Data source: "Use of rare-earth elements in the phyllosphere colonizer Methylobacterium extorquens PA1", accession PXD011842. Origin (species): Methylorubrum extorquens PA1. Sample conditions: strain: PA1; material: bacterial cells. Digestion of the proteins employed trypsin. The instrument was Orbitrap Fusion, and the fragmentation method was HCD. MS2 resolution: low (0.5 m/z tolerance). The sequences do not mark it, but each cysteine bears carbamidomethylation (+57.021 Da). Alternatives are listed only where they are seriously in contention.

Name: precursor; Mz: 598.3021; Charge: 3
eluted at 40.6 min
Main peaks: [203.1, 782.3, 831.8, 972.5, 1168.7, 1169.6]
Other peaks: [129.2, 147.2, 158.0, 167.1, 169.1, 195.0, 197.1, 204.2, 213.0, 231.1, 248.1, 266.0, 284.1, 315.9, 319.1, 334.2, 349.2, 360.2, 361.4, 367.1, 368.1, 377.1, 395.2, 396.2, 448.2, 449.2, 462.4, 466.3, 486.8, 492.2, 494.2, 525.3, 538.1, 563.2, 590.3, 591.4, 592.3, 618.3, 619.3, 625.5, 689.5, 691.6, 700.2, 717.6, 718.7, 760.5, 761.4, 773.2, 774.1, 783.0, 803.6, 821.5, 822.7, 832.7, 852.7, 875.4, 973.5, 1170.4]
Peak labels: 147.2 -> y1; 248.1 -> y2; 448.2 -> y4; 618.3 -> y6; 689.5 -> y7; 760.5 -> y8; 875.4 -> y9; 972.5 -> y10; 486.8 -> y10^2+; 1168.7 -> y12; 717.6 -> y15^2+; 782.3 -> y16^2+; 831.8 -> y17^2+; 231.1 -> b2; 360.2 -> b3; 821.5 -> b8; 129.2 -> y1-H2O; 203.1 -> a2; 773.2 -> b16^2+ or y16-H2O^2+; 619.3 -> y6 isotope; 761.4 -> y8 isotope; 973.5 -> y10 isotope; 1169.6 -> y12 isotope
First choice: MVEAGHPVPDAAGIEATK (prob. 0.99)
Chemical formula: C77H125N21O26S | Mass error: +1.1 ppm | Share of listed intensity explained: 61% | Observed mass: 1791.884 Da | Residues whose order the peaks leave open: A4-H6, P7-V8, G13-I14, E15-A16